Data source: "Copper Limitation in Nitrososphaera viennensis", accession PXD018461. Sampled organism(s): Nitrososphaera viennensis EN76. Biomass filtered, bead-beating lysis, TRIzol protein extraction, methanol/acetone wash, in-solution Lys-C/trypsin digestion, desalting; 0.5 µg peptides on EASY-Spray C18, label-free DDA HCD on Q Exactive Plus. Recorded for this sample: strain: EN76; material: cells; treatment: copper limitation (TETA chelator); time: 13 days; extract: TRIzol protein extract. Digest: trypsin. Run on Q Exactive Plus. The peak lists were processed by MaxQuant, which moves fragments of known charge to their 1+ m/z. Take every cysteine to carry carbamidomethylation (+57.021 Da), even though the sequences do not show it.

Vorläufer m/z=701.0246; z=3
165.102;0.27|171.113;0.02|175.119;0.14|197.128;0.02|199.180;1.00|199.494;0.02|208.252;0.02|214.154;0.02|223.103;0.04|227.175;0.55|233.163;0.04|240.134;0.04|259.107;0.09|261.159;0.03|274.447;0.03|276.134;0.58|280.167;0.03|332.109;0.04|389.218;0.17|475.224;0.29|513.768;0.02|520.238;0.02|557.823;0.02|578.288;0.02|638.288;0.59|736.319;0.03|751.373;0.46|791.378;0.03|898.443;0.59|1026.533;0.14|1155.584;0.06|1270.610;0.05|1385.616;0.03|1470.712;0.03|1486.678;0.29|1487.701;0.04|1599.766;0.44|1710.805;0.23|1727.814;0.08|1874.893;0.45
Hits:
1. LLFQLTDDEKFLYGQDR [99%]
Chemical formula: C96H145N23O30
Calculated mass: 2100.0528 Da
Precursor mass error: -0.4 ppm
Explained intensity: 90%
Cleavages seen: 13 of 16
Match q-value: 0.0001
Species: Nitrososphaera viennensis
Precursor neutral mass: 2100.052 Da
Order taken from the database: G14-D16
Assigned peaks:
175.119: y1
475.224: y4
638.288: y5
751.373: y6
898.443: y7
1026.533: y8
513.768: y8++
1155.584: y9
578.288: y9++
1270.610: y10
1385.616: y11
1486.678: y12
1599.766: y13
1727.814: y14
1874.893: y15
227.175: b2
791.378: y13-H2O++
1710.805: y14-NH3
199.180: a2
233.163: internal LF-CO
261.159: internal LF
276.134: internal FQ
332.109: internal TDD
389.218: internal LFQ
520.238: internal DEKF